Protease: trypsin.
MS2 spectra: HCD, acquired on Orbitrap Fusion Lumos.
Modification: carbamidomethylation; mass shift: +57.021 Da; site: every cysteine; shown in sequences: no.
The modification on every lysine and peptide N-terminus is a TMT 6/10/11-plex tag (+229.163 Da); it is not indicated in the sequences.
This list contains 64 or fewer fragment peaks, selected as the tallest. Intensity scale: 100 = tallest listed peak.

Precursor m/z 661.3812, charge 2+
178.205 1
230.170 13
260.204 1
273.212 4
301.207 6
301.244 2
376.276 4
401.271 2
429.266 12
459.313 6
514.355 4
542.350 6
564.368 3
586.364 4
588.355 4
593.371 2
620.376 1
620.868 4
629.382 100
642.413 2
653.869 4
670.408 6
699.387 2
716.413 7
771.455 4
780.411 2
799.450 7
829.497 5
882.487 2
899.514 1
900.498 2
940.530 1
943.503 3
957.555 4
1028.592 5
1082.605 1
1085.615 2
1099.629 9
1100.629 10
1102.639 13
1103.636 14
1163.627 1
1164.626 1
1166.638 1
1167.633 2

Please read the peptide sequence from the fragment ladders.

The neutral mass is 1320.748 Da for the 2+ precursor at m/z 661.3812.

The b-ion series, read from the N-terminus, with a start of 1.007 (one proton):
b1 301.207: +300.200 = A with the terminal +229.16
b2 429.266: +128.059 = Q
b3 542.350: +113.084 = L/I
b4 670.408: +128.058 = Q
b5 799.450: +129.042 = E
End of the b ladder to MH+ - H2O: 504.29 = a gap consistent with K(+229.16) + M(+15.99)

Reading, N- to C-terminus: AQLQE<gap 504.29> (unresolved stretches are given as masses). Mass does not tell L from I, so L stands for either.

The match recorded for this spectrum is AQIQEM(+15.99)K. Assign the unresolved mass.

504.29: M(+15.99)K(+229.16), 504.293 by calculation
Its calculated mass is 1320.748 Da, and the precursor gives 1320.748.

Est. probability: 90%
Alternative assignments: AQLQEM(+15.99)K (10%)
Fragment matches, taking the likeliest candidate: 376.276: y1; 780.411: y4; 301.207: b1; 429.266: b2; 542.350: b3; 670.408: b4; 799.450: b5; 459.313: y2-CH4SO; 588.355: y3-CH4SO; 716.413: y4-CH4SO; 829.497: y5-CH4SO; 957.555: y6-CH4SO; 882.487: b6-CH4SO; 273.212: a1; 401.271: a2; 514.355: a3; 642.413: a4; 771.455: a5; 629.382: p-CH4SO²⁺; 230.170: intact tag